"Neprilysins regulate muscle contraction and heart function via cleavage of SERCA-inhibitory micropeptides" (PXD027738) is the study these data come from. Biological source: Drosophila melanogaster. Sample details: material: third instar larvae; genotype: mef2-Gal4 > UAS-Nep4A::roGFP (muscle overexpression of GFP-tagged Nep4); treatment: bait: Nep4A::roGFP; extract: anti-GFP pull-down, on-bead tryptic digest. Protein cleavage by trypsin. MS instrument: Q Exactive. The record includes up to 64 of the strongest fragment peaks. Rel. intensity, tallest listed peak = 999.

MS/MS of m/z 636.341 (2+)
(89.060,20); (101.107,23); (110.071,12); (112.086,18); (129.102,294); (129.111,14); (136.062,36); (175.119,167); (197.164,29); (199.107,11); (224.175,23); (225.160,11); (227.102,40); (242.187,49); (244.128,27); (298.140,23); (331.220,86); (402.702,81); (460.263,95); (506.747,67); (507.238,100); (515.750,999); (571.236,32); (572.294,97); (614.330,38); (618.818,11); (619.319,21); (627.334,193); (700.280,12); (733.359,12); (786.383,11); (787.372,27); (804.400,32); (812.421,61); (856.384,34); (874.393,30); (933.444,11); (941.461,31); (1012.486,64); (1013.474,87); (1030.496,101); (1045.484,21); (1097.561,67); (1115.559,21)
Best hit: KLPEAGTDERR, 0.99
Mods: none
Calculated monoisotopic mass: 1270.6630 Da
Bonds covered: 8 of 10
Organism: Drosophila melanogaster
Neutral mass: 1270.667 Da
Order not fixed by the main ion series: G6-D8
Interpreted peaks: y9++ (515.75), parent-H2O++ (627.33), y1 (175.12), y9 (1030.50), y9-NH3++ (507.24), y10++ (572.29), y3 (460.26), y9-NH3 (1013.47), y2 (331.22), y7++ (402.70), y9-H2O++ (506.75), b10 (1097.56), y9-H2O (1012.49), b8 (812.42), b2 (242.19), PE internal (227.10), y7 (804.40), PEAGTD internal (571.24), b9 (941.46), y7-NH3 (787.37), PEA internal (298.14), b2-H2O (224.18), a1 (101.11), imm R-NH3 (112.09), y6 (733.36), y7-H2O (786.38), PE-CO internal (199.11), y8 (933.44), b2-NH3 (225.16)